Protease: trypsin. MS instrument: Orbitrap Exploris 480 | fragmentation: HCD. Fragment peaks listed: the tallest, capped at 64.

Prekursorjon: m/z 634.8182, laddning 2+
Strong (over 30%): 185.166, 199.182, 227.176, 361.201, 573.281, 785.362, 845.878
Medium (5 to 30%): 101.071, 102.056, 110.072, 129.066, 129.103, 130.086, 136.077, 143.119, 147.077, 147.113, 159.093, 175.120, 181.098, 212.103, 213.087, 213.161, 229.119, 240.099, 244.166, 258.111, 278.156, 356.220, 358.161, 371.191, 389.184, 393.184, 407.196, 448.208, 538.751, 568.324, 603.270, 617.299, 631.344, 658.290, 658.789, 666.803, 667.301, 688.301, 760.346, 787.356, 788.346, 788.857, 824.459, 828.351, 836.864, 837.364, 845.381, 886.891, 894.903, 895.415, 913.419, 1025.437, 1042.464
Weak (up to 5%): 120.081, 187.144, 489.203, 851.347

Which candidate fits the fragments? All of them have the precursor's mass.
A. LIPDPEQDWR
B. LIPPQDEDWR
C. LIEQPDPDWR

Best fit: C

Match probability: 99%
Peak annotations: [(101.07, "imm(Q)"), (102.06, "imm(E)"), (159.09, "imm(W)"), (175.12, "y1"), (199.18, "a2"), (213.09, "internal PD"), (227.18, "b2"), (240.10, "internal EQ-H2O"), (258.11, "internal EQ"), (356.22, "b3"), (361.20, "y2"), (393.18, "y6^2"), (448.21, "y7-H2O^2"), (573.28, "y4"), (785.36, "y6"), (895.42, "y7-H2O"), (913.42, "y7"), (1025.44, "y8-NH3"), (1042.46, "y8")]